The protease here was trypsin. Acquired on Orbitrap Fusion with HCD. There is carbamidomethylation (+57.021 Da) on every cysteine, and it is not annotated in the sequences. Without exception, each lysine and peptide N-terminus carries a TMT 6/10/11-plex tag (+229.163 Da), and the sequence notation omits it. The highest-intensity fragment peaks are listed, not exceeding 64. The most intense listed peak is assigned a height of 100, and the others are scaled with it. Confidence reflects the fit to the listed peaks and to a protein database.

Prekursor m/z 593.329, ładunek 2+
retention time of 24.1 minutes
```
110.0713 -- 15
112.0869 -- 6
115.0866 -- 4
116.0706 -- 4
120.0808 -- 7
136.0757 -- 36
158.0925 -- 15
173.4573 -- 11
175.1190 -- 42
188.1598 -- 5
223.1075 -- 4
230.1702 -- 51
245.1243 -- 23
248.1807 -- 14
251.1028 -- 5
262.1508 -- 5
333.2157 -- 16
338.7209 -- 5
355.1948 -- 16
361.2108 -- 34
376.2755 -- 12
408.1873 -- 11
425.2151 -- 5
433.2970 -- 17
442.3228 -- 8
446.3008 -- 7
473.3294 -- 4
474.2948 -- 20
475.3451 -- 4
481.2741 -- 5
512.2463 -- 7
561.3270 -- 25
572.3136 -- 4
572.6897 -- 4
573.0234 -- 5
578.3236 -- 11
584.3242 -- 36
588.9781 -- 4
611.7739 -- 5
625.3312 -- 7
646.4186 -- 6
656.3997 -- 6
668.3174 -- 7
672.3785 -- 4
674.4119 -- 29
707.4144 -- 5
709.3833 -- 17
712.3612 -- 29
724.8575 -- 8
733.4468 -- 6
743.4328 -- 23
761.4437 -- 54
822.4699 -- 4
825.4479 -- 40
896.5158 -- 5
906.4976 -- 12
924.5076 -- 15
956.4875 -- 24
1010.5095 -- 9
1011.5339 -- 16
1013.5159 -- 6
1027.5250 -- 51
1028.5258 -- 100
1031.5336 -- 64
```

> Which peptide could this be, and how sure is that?
  MISLSYSR - secure, 99%

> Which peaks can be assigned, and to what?
* 175.1190 = y1
* 262.1508 = y2
* 425.2151 = y3
* 512.2463 = y4
* 625.3312 = y5
* 712.3612 = y6
* 825.4479 = y7
* 361.2108 = b1
* 474.2948 = b2
* 561.3270 = b3
* 674.4119 = b4
* 761.4437 = b5
* 924.5076 = b6
* 1011.5339 = b7
* 158.0925 = y1-NH3
* 245.1243 = y2-NH3
* 408.1873 = y3-NH3
* 656.3997 = b4-H2O
* 743.4328 = b5-H2O
* 906.4976 = b6-H2O
* 333.2157 = a1
* 446.3008 = a2
* 646.4186 = a4
* 733.4468 = a5
* 896.5158 = a6
* 584.3242 = p-H2O++
* 223.1075 = internal SY-CO
* 251.1028 = internal SY
* 112.0869 = immonium R-NH3
* 136.0757 = immonium Y
* 230.1702 = whole tag

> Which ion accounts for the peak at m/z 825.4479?
At m/z 825.4479: y7, corresponding to the last 7 residues (ISLSYSR), charge 1+.

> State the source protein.
26S proteasome non-ATPase regulatory subunit 3 (PSMD3, O43242), residues 409 to 416.

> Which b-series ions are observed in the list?
b1, b2, b3, b4, b5, b6 and b7.